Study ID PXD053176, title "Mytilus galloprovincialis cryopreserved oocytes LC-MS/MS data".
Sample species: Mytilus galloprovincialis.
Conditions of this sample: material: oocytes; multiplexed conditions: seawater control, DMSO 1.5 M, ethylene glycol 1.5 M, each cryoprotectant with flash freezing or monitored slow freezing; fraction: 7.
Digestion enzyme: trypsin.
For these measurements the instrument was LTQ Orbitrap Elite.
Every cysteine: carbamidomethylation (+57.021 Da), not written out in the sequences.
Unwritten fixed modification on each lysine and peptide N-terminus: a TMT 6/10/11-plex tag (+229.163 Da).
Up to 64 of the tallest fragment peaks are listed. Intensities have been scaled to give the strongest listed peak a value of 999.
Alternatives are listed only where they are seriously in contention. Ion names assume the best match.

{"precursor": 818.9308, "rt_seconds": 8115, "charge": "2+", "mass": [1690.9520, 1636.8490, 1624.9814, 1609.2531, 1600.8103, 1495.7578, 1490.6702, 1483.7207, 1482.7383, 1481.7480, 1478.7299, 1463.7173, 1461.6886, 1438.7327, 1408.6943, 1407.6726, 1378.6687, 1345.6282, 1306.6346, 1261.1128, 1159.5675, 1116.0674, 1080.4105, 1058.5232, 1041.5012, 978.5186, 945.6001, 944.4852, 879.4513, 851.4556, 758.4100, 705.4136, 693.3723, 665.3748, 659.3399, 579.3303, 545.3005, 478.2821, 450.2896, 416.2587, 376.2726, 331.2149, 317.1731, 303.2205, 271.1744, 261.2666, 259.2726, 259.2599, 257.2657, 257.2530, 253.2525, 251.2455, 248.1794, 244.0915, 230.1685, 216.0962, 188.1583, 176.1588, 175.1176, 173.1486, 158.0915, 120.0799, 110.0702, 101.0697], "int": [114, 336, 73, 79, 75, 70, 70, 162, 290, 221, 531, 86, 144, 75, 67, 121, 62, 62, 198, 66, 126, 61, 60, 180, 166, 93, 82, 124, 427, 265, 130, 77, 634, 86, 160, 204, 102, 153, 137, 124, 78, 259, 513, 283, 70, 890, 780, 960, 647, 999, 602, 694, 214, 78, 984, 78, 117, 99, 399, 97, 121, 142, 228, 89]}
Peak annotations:
mz,ion
175.1176,y1
416.2587,y3
545.3005,y4
659.3399,y5
758.4100,y6
944.4852,y7
1058.5232,y8
1159.5675,y9
1306.6346,y10
331.2149,b1
478.2821,b2
579.3303,b3
693.3723,b4
879.4513,b5
978.5186,b6
158.0915,y1-NH3
271.1744,y2-NH3
1041.5012,y8-NH3
303.2205,a1
450.2896,a2
665.3748,a4
851.4556,a5
1636.8490,parent
101.0697,immonium Q
120.0799,immonium F
230.1685,tag ion
Call: TFTNWVNEQLR
Est. probability: 0.99
Other candidates: none in contention
PTMs: only the fixed ones | Molecular formula: C71[13C]4H114N19[15N]O21 | Precursor mass error: -6.2 ppm | Matched intensity: 38% | Bond coverage: 9 of 10 | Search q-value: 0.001 | Residues the ladder does not order: Q9-L10